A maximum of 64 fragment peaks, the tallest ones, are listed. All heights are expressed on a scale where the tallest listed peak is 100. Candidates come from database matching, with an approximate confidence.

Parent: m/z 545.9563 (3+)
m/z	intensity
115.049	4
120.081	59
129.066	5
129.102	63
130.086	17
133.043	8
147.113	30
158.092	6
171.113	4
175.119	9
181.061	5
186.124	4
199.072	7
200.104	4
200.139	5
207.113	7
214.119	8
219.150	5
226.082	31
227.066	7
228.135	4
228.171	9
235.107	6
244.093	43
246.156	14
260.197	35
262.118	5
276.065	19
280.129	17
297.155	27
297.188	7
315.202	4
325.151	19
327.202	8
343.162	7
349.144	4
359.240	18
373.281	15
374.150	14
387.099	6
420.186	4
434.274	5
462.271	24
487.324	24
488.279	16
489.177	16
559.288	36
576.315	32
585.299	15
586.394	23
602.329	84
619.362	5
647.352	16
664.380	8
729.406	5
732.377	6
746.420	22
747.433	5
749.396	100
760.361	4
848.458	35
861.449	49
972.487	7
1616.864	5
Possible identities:
1. KVSFNAQDC(+57.02)VNILK [very high]
Explained intensity: 47%
Cleavages seen: 12 of 13
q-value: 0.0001
From protein: ATP synthase subunit b (atpF, P56086)
Annotated peaks: 120.081 immonium F; 129.102 y1-H2O; 130.086 y1-NH3; 133.043 immonium C(cam); 147.113 y1; 228.171 b2; 260.197 y2; 315.202 b3; 327.202 int(VNI); 373.281 y3; 374.150 int(C(+57.02)VN); 420.186 int(SFNA); 434.274 a4; 462.271 b4; 487.324 y4; 489.177 int(DC(+57.02)VN); 559.288 b5-NH3; 576.315 b5; 586.394 y5; 647.352 b6; 746.420 y6; 861.449 y7; 972.487 y8-NH3
Likely also present: ENVFNEIAR, charge 2, m/z 546.28; its peaks: 175.119 y1; 244.093 b2; 246.156 y2; 343.162 b3; 359.240 y3; 488.279 y4; 602.329 y5; 749.396 y6; 848.458 y7

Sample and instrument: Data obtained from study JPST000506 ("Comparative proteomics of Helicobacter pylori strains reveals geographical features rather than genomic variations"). Conditions of this sample: organism: Helicobacter pylori. The proteins had been digested by trypsin.